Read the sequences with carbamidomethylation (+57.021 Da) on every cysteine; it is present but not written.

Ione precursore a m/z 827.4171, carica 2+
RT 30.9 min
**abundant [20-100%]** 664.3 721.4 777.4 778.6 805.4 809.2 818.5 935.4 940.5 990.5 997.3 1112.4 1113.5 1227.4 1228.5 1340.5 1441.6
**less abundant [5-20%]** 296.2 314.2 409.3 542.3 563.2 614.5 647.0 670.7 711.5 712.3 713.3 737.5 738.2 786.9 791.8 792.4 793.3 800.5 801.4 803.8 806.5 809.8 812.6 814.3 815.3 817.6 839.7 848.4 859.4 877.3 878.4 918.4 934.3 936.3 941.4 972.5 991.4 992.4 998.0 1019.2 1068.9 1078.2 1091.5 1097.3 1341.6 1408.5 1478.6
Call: VLTLDN(deam)GYLTSDDVK
Match confidence: good
Runners-up: -
Formula: C72H116N16O28 | Precursor error: +3.1 ppm | Intensity explained: 62% | Bonds covered: 10 of 14 | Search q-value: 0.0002 | Species: Eubacterium limosum | Observed mass: 1652.820 Da
Fragment annotation:
818.5  parent-H2O^2+
1227.4  y11
1112.4  y10
777.4  y7
721.4  y13^2+
1228.5  y11 M+1
1113.5  y10 M+1
664.3  y6
940.5  y8
778.6  y7 M+1
997.3  y9
1340.5  y12
990.5  b9
1441.6  y13
563.2  y5
542.3  b5
1341.6  y12 M+1
859.4  b8-H2O
614.5  y11^2+
409.3  b4-H2O
877.3  b8
941.4  y8 M+1
991.4  b9 M+1
972.5  b9-H2O
314.2  b3
296.2  b3-H2O
1408.5  b13
1091.5  b10

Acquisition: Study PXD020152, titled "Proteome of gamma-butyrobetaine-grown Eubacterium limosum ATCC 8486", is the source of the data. The analysed material came from Eubacterium limosum. Sample conditions: strain: ATCC 8486; genome: CP019962.1; material: cells; treatment: gamma-butyrobetaine as growth substrate; dose: 50 mM; medium: defined anaerobic low salt medium. The peptides result from digestion with trypsin. Instrument: Orbitrap Fusion. Low-resolution MS/MS; allow 0.5 m/z on fragment masses.